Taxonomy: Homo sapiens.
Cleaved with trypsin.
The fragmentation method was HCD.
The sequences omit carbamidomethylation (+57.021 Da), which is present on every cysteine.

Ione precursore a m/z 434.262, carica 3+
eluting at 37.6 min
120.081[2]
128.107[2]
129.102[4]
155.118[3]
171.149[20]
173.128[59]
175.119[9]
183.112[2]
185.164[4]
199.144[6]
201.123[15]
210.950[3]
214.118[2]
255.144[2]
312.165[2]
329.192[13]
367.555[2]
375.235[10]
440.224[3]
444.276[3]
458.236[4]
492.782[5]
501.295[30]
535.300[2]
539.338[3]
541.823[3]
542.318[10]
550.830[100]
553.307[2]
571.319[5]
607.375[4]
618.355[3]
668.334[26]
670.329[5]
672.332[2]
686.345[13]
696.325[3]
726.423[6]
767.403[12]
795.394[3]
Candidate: SLVNIRKDSLR
Confidence: near certain, 99%
Chemical formula: C55H101N19O17 | Monoisotopic mass: 1299.7623 Da | Matched intensity: 63% | Cleavages seen: 7 of 10 | Organism: Homo sapiens | Neutral mass: 1299.764 Da | Order taken from the database: I5-R6, K7-D8, S9-L10
Assigned peaks: [(173.128, "a2"), (175.119, "y1"), (183.112, "b2-H2O"), (201.123, "b2"), (214.118, "int VN"), (367.555, "y9 3+"), (375.235, "y3"), (444.276, "y7 2+"), (492.782, "y8-NH3 2+"), (501.295, "y8 2+"), (541.823, "y9-H2O 2+"), (542.318, "y9-NH3 2+"), (550.830, "y9 2+"), (607.375, "y10 2+"), (618.355, "y5")]